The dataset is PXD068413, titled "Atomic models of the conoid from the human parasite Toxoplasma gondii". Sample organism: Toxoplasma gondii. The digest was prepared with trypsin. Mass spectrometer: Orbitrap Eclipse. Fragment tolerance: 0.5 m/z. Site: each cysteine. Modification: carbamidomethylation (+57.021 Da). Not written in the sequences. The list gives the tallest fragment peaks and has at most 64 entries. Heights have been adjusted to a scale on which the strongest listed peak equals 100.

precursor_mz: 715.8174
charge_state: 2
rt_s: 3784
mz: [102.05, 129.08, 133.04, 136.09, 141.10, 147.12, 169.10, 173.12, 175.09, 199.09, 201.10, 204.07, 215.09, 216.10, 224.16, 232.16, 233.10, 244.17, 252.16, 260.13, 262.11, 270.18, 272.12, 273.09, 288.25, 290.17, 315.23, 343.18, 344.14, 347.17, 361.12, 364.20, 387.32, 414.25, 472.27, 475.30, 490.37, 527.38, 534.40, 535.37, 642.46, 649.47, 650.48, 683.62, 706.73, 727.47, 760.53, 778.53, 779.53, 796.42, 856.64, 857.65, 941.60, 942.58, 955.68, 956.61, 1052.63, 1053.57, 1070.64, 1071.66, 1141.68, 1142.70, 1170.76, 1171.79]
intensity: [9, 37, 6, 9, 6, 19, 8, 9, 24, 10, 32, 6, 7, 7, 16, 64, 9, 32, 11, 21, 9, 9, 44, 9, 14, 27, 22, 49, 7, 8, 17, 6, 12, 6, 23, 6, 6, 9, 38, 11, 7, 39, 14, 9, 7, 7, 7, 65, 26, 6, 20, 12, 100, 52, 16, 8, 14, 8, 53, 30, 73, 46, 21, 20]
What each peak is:
175.09	y1
288.25	y2
387.32	y3
534.40	y4
649.47	y5
778.53	y6
941.60	y7
1070.64	y8
1141.68	y9
290.17	b2
361.12	b3
490.37	b4
760.53	y6-H2O
1052.63	y8-H2O
642.46	y10-H2O++
272.12	b2-H2O
343.18	b3-H2O
472.27	b4-H2O
102.05	a1
262.11	a2
136.09	imm. Y
535.37	y4 isotope
650.48	y5 isotope
779.53	y6 isotope
942.58	y7 isotope
1071.66	y8 isotope
1142.70	y9 isotope
Ranked matches:
1. ECAEYEDFVIR (0.99)
Formula: C62H91N15O22S
Theoretical neutral mass: 1429.6184 Da
Precursor mass error: +1.3 ppm
Cleavages seen: 9 of 10
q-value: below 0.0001
Source protein: Uncharacterized protein (TGRH88_001390, A0A7J6KDY6)
Location: 342-352
Order not shown by the fragments: E1-C2